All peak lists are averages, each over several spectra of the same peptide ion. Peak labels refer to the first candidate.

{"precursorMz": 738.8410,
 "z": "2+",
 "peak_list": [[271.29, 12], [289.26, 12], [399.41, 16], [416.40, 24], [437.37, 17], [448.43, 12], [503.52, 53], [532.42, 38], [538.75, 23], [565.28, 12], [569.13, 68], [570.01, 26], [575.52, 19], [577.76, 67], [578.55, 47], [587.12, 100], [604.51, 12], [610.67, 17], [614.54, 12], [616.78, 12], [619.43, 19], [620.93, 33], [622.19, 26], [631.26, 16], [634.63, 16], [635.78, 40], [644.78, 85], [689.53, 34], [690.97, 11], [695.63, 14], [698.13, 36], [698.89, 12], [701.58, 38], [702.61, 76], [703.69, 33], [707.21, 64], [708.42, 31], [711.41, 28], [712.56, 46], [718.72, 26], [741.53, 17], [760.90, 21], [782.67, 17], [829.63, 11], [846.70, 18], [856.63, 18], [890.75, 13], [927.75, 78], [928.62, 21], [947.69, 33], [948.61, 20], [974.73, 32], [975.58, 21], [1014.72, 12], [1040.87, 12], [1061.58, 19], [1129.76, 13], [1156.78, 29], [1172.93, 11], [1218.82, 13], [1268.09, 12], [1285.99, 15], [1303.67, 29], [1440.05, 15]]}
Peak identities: {"y3": 416.40, "y4": 503.52, "y5": 604.51, "y6": 718.72, "y7": 846.70, "y8": 947.69, "y9++": 538.75, "y10": 1172.93, "y10++": 587.12, "y11++": 644.78, "b5": 631.26, "b8": 974.73, "b9": 1061.58, "y3-NH3": 399.41, "y7-NH3": 829.63, "b5-NH3": 614.54, "b6-H2O": 741.53, "b7-NH3": 856.63, "b10-H2O": 1156.78, "y8 13C": 948.61, "b8 13C": 975.58}
Candidate sequences:
1. [Acetyl]-M[Oxidation]DPQTQNTSLQR - firm
Mods: acetylation on the N-terminus and oxidation on M1; Formula: C58H97N19O24S; Matched intensity: 33%; Cleavages seen: 9 of 11; Source protein: Mediator of RNA polymerase II transcription subunit 11 (MED11, Q6ID77); Protein's organism: Arabidopsis thaliana; Residues the ladder does not order: L10-R12

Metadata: Organism of origin: Arabidopsis thaliana. MS/MS fragmentation: CID. Fragment tolerance: 0.5 m/z.